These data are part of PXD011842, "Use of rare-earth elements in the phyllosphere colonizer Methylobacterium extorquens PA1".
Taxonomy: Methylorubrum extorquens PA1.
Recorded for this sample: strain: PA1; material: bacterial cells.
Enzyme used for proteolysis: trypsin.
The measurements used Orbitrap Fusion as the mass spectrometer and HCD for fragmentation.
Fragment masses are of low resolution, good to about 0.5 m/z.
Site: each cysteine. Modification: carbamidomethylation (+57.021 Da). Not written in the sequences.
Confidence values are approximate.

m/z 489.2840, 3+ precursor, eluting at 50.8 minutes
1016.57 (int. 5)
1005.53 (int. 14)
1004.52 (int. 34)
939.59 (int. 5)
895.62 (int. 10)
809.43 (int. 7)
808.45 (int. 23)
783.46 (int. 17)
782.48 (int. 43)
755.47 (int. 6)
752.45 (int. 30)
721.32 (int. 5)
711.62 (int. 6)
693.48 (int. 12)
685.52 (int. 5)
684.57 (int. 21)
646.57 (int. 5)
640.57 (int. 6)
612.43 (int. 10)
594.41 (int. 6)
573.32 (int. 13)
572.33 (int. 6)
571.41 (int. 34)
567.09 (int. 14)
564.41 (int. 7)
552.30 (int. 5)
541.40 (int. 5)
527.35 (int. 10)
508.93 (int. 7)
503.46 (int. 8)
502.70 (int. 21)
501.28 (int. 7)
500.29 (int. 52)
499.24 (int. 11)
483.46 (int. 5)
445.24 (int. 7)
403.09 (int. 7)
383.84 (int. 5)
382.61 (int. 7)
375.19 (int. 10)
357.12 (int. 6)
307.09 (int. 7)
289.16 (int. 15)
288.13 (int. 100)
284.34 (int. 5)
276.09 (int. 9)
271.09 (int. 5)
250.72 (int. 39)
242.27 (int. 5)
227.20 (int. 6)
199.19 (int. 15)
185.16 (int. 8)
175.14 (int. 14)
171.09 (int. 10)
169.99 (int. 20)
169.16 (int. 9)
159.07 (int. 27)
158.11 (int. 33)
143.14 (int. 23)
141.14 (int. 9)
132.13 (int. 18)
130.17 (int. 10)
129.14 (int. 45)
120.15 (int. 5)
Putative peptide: AVLKDPSALAPDIR (99%)
Modified residues: none | Molecular formula: C65H112N18O20 | Theoretical neutral mass: 1464.8300 Da | Error: +0.1 ppm | Bonds covered: 8 of 13 | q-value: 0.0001
Identified fragments:
143.14: a2
158.11: y1-NH3
175.14: y1
250.72: y4++
284.34: b3
288.13: y2
500.29: y4
501.28: y4 13C
527.35: b5
571.41: y5
572.33: y5 13C
646.57: b13++
684.57: y6
685.52: y6 13C
755.47: y7
782.48: b8
783.46: b8 13C
895.62: b9
939.59: y9